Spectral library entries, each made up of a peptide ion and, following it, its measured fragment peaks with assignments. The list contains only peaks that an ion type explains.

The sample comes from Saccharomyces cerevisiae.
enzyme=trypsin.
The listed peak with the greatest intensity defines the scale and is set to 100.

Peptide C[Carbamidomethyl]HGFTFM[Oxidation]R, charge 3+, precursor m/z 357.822
110.071 17 imm. H
112.087 6 imm. R-NH3
120.080 100 imm. F
175.119 31 y1
258.156 34 y2-CH4SO
298.097 30 b2
322.152 13 y2
355.118 31 b3
405.225 34 y3-CH4SO
469.222 12 y3
Confidence in the match: firm, 99%

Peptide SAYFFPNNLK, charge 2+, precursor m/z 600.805
120.080 32 imm. F
129.102 16 y1-H2O
131.081 19 a2
136.075 100 imm. Y
147.112 7 y1
159.076 24 b2
322.139 25 b3
326.146 14 internal PNN
374.241 9 y3
439.232 10 internal PNNL
568.308 11 y5-NH3
585.336 86 y5
732.404 49 y6
879.473 30 y7
1042.539 9 y8
Confidence in the match: firm, 99%

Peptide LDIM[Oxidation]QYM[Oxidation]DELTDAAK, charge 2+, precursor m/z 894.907
147.113 28 y1
200.140 31 y2-H2O
201.124 40 a2
218.149 55 y2
229.117 54 b2
261.125 36 internal IM[Oxidation]
276.101 51 internal M[Oxidation]Q
289.187 90 y3
342.203 84 b3
376.153 42 internal DIM[Oxidation]
489.235 34 b4
505.265 81 y5
862.422 55 y8
1009.441 49 y9
1108.510 100 y10-CH4SO
1172.498 87 y10
1283.561 37 y11-NH3
Confidence in the match: firm, 99%

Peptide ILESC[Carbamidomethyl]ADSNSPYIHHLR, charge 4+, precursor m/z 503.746
175.119 40 y1
199.180 56 a2
227.175 38 b2
288.204 17 y2
425.263 59 y3
434.136 19 internal SC[Carbamidomethyl]AD
468.263 76 y7²⁺
511.773 28 y8²⁺
562.320 100 y4
612.315 24 y10²⁺
675.409 42 y5
838.470 37 y6
935.518 62 y7
Confidence in the match: firm, 99%